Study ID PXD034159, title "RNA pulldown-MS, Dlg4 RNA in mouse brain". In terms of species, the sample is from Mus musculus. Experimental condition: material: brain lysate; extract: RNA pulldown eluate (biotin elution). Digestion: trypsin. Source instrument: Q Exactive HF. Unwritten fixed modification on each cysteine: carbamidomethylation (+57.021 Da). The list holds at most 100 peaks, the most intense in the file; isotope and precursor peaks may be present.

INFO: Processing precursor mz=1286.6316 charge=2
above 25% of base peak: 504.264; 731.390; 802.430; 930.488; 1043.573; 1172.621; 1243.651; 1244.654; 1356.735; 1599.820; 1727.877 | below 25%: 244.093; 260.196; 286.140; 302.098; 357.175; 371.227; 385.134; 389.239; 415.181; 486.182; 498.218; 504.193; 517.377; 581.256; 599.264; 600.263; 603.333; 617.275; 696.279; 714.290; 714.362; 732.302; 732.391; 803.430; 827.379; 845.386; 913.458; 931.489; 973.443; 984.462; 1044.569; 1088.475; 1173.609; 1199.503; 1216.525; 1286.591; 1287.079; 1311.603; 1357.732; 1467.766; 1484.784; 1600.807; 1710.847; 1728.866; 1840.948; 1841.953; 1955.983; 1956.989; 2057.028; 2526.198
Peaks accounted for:
ion	m/z
y2	260.196
y3	389.239
y4	504.264
y5	603.333
y6	731.390
y7	802.430
y8	930.488
y9	1043.573
y10	1172.621
y11	1243.651
y12	1356.735
y13	1484.784
y14	1599.820
y15	1727.877
y16	1840.948
y17	1955.983
y18	2057.028
b3	286.140
b4	415.181
b6	617.275
b7	732.302
b8	845.386
b9	973.443
b10	1088.475
b11	1216.525
y3-H2O	371.227
y6-NH3	714.362
y8-NH3	913.458
y13-NH3	1467.766
y15-NH3	1710.847
b5-H2O	498.218
b6-H2O	599.264
b7-H2O	714.290
b8-H2O	827.379
b11-NH3	1199.503
b12-H2O	1311.603
internal QD	244.093
internal DGE	302.098
internal DLQ	357.175
b6-H2O isotope	600.263
y6 isotope	732.391
y7 isotope	803.430
y8 isotope	931.489
y9 isotope	1044.569
y11 isotope	1244.654
y12 isotope	1357.732
y15 isotope	1728.866
y16 isotope	1841.953
y17 isotope	1956.989
Top candidate: LDGETTDLQDQIAELQAQVDELK, 0.99
Mods: none
Elemental formula: C108H178N28O44
Monoisotopic mass: 2571.2552 Da
Mass error: -2.5 ppm
Matched intensity: 89%
Bond coverage: 19 of 22
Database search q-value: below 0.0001
Protein: Myosin-10 (Myh10, Q61879)
Organism: Mus musculus
Order not shown by the fragments: L1-G3, L22-K23